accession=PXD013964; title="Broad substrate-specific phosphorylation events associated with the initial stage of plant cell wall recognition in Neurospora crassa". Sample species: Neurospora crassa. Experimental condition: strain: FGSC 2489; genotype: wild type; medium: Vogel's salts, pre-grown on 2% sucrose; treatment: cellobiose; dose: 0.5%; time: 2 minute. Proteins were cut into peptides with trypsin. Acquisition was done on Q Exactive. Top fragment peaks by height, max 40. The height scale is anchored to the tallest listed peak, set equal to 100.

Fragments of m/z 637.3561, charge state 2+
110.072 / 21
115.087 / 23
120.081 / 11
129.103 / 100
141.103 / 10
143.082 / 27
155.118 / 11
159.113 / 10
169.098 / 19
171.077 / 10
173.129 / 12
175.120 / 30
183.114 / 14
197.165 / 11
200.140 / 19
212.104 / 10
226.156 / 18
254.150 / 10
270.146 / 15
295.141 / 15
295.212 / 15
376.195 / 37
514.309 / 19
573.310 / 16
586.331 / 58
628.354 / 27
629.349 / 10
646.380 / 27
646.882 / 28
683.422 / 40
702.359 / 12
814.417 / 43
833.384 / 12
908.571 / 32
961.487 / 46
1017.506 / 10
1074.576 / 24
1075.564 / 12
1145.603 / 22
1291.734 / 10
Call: KALFGENPNRK
Probability: 99%
Modified residues: none | Calculated mass: 1272.6939 Da | Backbone bonds with an ion: 6 of 10 | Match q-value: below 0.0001 | Protein match: V-type proton ATPase subunit E (vma-4, Q01278) | Taxon: Neurospora crassa | Precursor neutral mass: 1272.698 Da | Order not shown by the fragments: G5-E6, P8-K11
Peaks accounted for: 129.103 [y1-H2O]; 961.487 [y8]; 814.417 [y7]; 628.354 [y5]; 1074.576 [y9]; 1145.603 [y10]; 200.140 [b2]; 514.309 [y4]; 573.310 [y10 2+]; 295.212 [b3-H2O]; 183.114 [b2-NH3]; 120.081 [immonium F]